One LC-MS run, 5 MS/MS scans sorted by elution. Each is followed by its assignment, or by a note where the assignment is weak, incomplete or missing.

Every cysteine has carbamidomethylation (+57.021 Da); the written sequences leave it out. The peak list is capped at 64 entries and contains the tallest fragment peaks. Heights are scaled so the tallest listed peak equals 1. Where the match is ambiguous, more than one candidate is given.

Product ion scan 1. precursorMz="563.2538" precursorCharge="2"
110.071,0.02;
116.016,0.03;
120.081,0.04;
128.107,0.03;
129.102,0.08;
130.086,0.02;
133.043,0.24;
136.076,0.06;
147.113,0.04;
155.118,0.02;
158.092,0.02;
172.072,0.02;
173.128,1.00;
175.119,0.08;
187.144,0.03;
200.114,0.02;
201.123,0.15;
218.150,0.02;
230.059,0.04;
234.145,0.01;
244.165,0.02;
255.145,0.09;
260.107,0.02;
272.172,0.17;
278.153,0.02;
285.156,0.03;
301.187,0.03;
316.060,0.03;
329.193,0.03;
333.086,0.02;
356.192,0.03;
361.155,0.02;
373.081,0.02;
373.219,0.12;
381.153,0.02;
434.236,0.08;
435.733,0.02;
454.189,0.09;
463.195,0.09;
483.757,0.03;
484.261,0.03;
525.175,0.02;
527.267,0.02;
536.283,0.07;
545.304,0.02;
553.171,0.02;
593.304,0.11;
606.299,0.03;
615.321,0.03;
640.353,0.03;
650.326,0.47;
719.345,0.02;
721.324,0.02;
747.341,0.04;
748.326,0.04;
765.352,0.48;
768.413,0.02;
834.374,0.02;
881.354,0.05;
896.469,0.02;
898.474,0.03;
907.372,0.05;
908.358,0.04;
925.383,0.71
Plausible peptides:
1. TVCN[Deamidated]GGYTPR: 0.99
Species: Homo sapiens
Fragment matches: 175.119 y1, 272.172 y2, 373.219 y3, 536.283 y4, 593.304 y5, 650.326 y6, 765.352 y7, 925.383 y8, 463.195 y8 2+, 201.123 b2, 361.155 b3, 158.092 y1-NH3, 255.145 y2-NH3, 356.192 y3-NH3, 747.341 y7-H2O, 748.326 y7-NH3, 907.372 y8-H2O, 908.358 y8-NH3, 454.189 y8-H2O 2+, 173.128 a2, 260.107 int VC, 333.086 int CN[Deamidated]G, 133.043 imm(C(cam)), 136.076 imm(Y)

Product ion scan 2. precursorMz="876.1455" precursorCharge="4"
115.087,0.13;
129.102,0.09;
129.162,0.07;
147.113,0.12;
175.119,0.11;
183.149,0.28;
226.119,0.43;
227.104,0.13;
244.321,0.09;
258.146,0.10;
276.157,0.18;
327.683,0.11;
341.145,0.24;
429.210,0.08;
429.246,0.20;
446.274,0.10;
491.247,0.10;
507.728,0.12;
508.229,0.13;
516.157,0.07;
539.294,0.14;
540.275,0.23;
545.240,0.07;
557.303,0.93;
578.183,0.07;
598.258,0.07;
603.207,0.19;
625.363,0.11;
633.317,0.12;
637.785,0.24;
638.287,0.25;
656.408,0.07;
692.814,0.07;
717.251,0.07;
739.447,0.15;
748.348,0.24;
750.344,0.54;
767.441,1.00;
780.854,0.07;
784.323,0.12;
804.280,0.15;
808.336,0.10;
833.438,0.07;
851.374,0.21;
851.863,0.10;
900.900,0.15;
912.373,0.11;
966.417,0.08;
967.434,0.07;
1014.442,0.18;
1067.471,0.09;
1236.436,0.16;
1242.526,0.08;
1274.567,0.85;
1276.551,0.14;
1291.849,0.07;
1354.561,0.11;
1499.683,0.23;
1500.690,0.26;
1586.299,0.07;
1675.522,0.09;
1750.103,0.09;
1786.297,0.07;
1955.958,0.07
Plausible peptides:
1. KASAAQPIPENM[Oxidation]DNSMVSDPQPYHEDAASGAEK: 0.70
2. KASAAQPIPENMDNSM[Oxidation]VSDPQPYHEDAASGAEK: 0.15
Localization is not certain.
Species: Homo sapiens
Fragment matches for the leading candidate: 147.113 y1, 276.157 y2, 491.247 y5, 633.317 y7, 748.348 y8, 1014.442 y10, 507.728 y10 2+, 1274.567 y12, 637.785 y12 2+, 1499.683 y14, 750.344 y14 2+, 966.417 y18 2+, 912.373 y25 3+, 429.246 b5, 557.303 b6, 327.683 b7 2+, 767.441 b8, 851.374 b16 2+, 129.102 y1-H2O, 258.146 y2-H2O, 692.814 y13-H2O 2+, 539.294 b6-H2O, 540.275 b6-NH3, 739.447 a8, 226.119 int QP, 227.104 int PE, 341.145 int PEN, 603.207 int PENM[Oxidation]D, 717.251 int PENM[Oxidation]DN, 508.229 y10 2+ M+1, 638.287 y12 2+ M+1, 1500.690 y14 M+1

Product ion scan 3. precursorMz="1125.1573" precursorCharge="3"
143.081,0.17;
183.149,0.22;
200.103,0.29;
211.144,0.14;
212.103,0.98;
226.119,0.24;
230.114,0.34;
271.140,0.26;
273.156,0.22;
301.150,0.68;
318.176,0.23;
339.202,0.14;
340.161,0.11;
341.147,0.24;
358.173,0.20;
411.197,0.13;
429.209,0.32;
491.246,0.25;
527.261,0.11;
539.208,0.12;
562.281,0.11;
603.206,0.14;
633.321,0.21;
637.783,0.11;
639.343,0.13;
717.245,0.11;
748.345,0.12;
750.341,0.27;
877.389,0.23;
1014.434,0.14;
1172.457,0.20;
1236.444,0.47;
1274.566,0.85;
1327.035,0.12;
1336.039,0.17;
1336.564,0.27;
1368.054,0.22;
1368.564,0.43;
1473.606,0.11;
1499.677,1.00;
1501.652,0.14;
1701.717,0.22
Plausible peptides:
1. ASAAQPIPENM[Oxidation]DNSMVSDPQPYHEDAASGAEK: 0.50
2. ASAAQPIPENMDNSM[Oxidation]VSDPQPYHEDAASGAEK: 0.40
Localization is not certain.
Species: Homo sapiens
Fragment matches for the leading candidate: 491.246 y5, 562.281 y6, 633.321 y7, 748.345 y8, 877.389 y9, 1274.566 y12, 637.783 y12 2+, 1499.677 y14, 750.341 y14 2+, 1701.717 y16, 1368.054 y25 2+, 230.114 b3, 301.150 b4, 429.209 b5, 639.343 b7, 212.103 b3-H2O, 411.197 b5-H2O, 273.156 a4, 143.081 int AA, 183.149 int PI-CO, 200.103 int AQ, 211.144 int PI, 226.119 int QP, 271.140 int AAQ, 339.202 int QPI, 341.147 int PEN, 358.173 int SAAQ, 603.206 int PENM[Oxidation]D, 1368.564 y25 2+ M+1

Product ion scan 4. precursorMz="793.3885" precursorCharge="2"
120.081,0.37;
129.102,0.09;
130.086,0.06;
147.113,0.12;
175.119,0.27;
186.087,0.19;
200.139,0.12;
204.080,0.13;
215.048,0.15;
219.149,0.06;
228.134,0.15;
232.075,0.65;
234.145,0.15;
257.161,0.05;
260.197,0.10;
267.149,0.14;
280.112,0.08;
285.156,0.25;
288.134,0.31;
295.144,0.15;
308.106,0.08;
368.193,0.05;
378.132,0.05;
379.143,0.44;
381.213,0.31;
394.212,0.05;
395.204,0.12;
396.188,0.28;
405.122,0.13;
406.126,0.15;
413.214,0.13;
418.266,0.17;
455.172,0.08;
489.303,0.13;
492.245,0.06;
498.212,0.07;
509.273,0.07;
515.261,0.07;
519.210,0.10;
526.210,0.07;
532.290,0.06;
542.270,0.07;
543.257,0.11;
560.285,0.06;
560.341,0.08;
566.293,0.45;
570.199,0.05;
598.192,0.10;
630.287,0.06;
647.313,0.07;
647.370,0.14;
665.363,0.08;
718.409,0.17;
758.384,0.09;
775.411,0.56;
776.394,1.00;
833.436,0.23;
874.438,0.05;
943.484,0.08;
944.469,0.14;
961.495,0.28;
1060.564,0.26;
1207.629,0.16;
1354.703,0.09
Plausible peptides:
1. ACFFVQDASAASALK: 0.99
Species: Homo sapiens
Fragment matches: 147.113 y1, 260.197 y2, 418.266 y4, 489.303 y5, 560.341 y6, 647.370 y7, 718.409 y8, 833.436 y9, 961.495 y10, 1060.564 y11, 1207.629 y12, 1354.703 y13, 232.075 b2, 379.143 b3, 526.210 b4, 129.102 y1-H2O, 130.086 y1-NH3, 943.484 y10-H2O, 944.469 y10-NH3, 204.080 a2, 394.212 int FFV, 455.172 int CFF, 120.081 imm(F)

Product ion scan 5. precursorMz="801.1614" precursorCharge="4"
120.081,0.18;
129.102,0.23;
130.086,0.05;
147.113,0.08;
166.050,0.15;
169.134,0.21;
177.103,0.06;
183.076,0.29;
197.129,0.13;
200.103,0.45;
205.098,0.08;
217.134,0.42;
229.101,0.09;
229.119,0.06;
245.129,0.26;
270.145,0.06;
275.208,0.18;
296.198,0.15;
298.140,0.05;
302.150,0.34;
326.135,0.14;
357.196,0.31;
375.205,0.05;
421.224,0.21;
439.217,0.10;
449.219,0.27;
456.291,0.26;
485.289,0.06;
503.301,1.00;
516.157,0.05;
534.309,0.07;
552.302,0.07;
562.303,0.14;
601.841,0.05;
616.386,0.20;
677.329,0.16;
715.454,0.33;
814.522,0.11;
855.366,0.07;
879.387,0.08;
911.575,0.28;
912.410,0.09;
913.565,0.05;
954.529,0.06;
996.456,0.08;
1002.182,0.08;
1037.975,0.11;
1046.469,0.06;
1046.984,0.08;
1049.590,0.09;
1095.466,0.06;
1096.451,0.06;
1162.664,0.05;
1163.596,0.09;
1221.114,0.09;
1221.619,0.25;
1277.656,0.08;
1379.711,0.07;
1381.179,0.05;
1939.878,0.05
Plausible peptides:
1. AQPFGFIDSDTDAEEERIPATPVVIPMKK: 0.90
Species: Homo sapiens
Fragment matches: 147.113 y1, 275.208 y2, 503.301 y4, 616.386 y5, 715.454 y6, 814.522 y7, 911.575 y8, 456.291 y8 2+, 954.529 y17 2+, 1163.596 y21 2+, 1221.114 y22 2+, 1277.656 y23 2+, 1379.711 y25 2+, 200.103 b2, 129.102 y1-H2O, 130.086 y1-NH3, 485.289 y4-H2O, 183.076 b2-NH3, 169.134 int PV-CO, 177.103 int FG-CO, 197.129 int PV, 205.098 int FG, 217.134 int PF-CO, 229.101 int PM, 229.119 int ID, 245.129 int PF, 270.145 int PAT, 296.198 int PVV, 302.150 int PFG, 357.196 int PMK, 449.219 int PFGF, 562.303 int PFGFI, 677.329 int PFGFID, 120.081 imm(F), 1221.619 y22 2+ M+1

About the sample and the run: Sample organism: Homo sapiens. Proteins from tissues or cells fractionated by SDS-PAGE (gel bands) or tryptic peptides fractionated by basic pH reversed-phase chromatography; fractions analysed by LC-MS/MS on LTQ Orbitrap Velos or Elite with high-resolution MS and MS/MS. Sample details: clinical group: histologically normal; time: adult; material: testis; extract: basic reversed-phase peptide fractionation; method: basic reversed-phase fractionation, LTQ Orbitrap Elite; fraction: 16. Digestion protease: trypsin. The spectra were recorded with HCD fragmentation.